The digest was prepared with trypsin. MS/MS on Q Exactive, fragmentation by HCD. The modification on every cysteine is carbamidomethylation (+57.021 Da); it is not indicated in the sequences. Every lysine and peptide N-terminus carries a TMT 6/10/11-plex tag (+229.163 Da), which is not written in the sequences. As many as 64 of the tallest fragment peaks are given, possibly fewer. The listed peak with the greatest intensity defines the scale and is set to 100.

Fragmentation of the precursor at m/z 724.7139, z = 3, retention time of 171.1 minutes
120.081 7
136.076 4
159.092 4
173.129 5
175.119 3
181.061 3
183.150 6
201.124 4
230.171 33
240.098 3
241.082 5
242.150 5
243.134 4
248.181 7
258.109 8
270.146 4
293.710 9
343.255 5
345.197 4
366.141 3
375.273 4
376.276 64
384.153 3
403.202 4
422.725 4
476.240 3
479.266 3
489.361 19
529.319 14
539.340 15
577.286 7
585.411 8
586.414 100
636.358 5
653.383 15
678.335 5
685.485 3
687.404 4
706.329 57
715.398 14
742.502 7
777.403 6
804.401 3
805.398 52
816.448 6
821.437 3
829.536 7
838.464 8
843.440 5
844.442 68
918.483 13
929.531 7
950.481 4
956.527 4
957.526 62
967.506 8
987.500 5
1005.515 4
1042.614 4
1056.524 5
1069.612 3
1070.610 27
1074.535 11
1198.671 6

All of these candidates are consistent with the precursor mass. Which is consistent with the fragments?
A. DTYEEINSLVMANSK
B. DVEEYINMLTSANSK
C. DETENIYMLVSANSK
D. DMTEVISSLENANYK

Select D (DMTEVISSLENANYK).

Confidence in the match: 99%
Fragment annotation: y1 (376.276), y2 (539.340), y3 (653.383), y5 (838.464), y6 (967.506), b1 (345.197), b2 (476.240), b3 (577.286), b4 (706.329), b5 (805.398), b6 (918.483), b7 (1005.515), y3-NH3 (636.358), y5-NH3 (821.437), y6-NH3 (950.481), b7-H2O (987.500), b8-H2O (1074.535), a4 (678.335), a5 (777.403), imm Y (136.076), cleaved tag (230.171)